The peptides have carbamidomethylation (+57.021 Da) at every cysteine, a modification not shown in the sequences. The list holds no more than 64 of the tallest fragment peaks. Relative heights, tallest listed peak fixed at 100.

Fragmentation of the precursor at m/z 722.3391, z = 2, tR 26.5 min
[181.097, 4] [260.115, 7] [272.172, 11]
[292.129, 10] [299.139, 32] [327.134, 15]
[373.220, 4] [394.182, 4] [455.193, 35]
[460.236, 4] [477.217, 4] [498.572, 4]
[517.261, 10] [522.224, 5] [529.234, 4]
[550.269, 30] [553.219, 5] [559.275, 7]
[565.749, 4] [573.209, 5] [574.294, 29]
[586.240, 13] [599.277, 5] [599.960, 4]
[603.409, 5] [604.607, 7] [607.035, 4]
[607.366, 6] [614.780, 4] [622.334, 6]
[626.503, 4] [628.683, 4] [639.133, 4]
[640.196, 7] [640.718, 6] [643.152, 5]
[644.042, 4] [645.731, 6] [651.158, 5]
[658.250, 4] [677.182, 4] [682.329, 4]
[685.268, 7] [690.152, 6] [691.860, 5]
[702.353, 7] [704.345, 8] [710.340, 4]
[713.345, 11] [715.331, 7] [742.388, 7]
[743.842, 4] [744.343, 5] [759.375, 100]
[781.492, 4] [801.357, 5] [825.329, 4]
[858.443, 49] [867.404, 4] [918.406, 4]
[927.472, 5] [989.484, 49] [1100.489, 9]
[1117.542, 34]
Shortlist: {"YYQMVGQGGSTPR": 0.99}
PTMs: none; Elemental formula: C62H94N18O20S; Calculated mass: 1442.6612 Da; Bond coverage: 8 of 12; Neutral mass: 1442.664 Da; Order not fixed by the main ion series: G8-S10, P12-R13
Annotated peaks: 272.172 = y(2), 373.220 = y(3), 574.294 = y(6), 702.353 = y(7), 759.375 = y(8), 858.443 = y(9), 989.484 = y(10), 1117.542 = y(11), 559.275 = y(11) 2+, 327.134 = b(2), 455.193 = b(3), 550.269 = y(11)-H2O 2+, 299.139 = a(2), 292.129 = int. YQ

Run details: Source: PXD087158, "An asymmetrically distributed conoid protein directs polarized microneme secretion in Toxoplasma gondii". The sample comes from Toxoplasma gondii ME49. Sample details: extract: streptavidin enrichment of biotinylated proteins, in-gel tryptic digest. The digestion used trypsin.